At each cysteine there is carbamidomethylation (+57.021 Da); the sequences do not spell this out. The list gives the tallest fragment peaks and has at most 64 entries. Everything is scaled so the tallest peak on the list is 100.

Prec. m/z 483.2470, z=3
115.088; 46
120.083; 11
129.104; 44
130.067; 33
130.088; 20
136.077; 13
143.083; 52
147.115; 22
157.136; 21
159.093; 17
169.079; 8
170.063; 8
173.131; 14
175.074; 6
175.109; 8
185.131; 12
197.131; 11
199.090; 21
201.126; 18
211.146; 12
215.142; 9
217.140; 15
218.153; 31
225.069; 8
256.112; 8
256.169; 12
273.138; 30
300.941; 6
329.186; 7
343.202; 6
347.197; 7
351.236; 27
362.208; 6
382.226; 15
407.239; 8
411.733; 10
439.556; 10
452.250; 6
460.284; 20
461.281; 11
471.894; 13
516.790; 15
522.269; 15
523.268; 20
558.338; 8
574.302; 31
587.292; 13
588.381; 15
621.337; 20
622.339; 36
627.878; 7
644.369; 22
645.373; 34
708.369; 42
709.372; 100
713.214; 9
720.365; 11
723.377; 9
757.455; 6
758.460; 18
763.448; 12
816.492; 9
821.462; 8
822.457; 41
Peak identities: 129.104 (y1-H2O+); 130.088 (y1-NH3+); 147.115 (y1+); 159.093 (imm W); 201.126 (y2-NH3+); 218.153 (y2+); 273.138 (a2+); 329.186 (y3-H2O+); 347.197 (y3+); 351.236 (y6++); 460.284 (y4+); 516.790 (y9++); 574.302 (y10++); 588.381 (y5+); 816.492 (y7+)
Proposed peptide: NWDSEDIKIEAK 99%
Formula: C63H98N16O23
Calculated monoisotopic mass: 1446.6991 Da
Backbone bonds with an ion: 9 of 11
Organism: Carnobacterium maltaromaticum
Precursor neutral mass: 1446.719 Da
Residues whose order the peaks leave open: N1-W2, S4-E5
Further peaks fit a co-eluting peptide: AALSVDM[Oxidation]LK, charge 2, m/z 482.27; its peaks: 143.083 (b2+); 256.169 (b3+); 343.202 (b4+); 407.239 (y3+); 522.269 (y4+); 621.337 (y5+); 708.369 (y6+)

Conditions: Proteins were subjected to digestion with trypsin. The instrument was Q Exactive HF-X, and the fragmentation method was HCD.